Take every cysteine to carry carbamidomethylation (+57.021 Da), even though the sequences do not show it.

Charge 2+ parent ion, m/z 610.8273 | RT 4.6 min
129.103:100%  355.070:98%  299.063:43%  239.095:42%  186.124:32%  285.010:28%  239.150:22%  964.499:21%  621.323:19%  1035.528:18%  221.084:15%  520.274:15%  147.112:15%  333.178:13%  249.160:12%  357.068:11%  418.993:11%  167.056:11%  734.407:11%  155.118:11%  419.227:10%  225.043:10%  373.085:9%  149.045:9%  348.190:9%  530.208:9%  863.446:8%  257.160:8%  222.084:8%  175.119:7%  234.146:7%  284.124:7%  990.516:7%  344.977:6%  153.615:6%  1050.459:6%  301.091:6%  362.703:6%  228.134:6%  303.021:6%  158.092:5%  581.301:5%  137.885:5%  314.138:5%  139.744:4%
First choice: GKATEITTANSK
Match probability: 99%
PTMs: none | Formula: C50H89N15O20 | Mass error: -0.6 ppm | Explained intensity: 41% | Bond coverage: 10 of 11 | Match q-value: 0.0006 | Order taken from the database: G1-K2
Annotation: 129.103 [y1-H2O], 186.124 [b2], 239.150 [b3-H2O], 964.499 [y9], 621.323 [y6], 1035.528 [y10], 520.274 [y5], 147.112 [y1], 734.407 [y7], 419.227 [y4], 348.190 [y3], 863.446 [y8], 257.160 [b3], 234.146 [y2]

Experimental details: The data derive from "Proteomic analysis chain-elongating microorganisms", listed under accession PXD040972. The sample: organism: Clostridium kluyveri-dominated enrichment culture; material: cell pellet; medium: mineral medium. The peptides come from proteins digested with trypsin. Note that the data were acquired on Q Exactive with HCD fragmentation.